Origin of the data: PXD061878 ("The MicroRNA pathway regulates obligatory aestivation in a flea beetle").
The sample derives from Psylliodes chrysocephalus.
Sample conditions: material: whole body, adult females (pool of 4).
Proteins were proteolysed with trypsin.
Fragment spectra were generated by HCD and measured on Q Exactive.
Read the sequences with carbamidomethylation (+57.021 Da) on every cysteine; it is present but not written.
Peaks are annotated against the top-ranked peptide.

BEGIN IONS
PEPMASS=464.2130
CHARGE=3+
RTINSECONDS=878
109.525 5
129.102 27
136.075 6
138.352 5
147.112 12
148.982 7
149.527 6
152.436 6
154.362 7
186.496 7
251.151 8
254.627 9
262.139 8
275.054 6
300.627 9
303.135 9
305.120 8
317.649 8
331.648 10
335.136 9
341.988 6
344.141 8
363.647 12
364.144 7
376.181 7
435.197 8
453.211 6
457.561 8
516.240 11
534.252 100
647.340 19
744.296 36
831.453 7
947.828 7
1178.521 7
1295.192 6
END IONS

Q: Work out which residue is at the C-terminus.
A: The residue is lysine (K).

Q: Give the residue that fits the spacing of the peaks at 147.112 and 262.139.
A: Peak-to-peak difference 115.027; matches aspartate (D), residue mass 115.027.

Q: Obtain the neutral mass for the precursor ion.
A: Neutral mass: 1389.617 Da; formula: (m/z − 1.00728) × 3.

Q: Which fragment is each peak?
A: 147.112 -> y1; 262.139 -> y2; 376.181 -> y3; 534.252 -> y5; 647.340 -> y6; 251.151 -> b2; 453.211 -> b4; 300.627 -> b5^2; 344.141 -> b6^2; 744.296 -> b7; 129.102 -> y1-H2O; 516.240 -> y5-H2O; 435.197 -> b4-H2O; 335.136 -> b6-H2O^2; 363.647 -> b7-H2O^2

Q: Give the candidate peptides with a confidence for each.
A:
#1 LHDSM[Oxidation]SGLGTNDK: 0.99

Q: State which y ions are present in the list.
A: y1, y2, y3, y5 and y6.

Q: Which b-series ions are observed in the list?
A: b2, b4, b5, b6 and b7.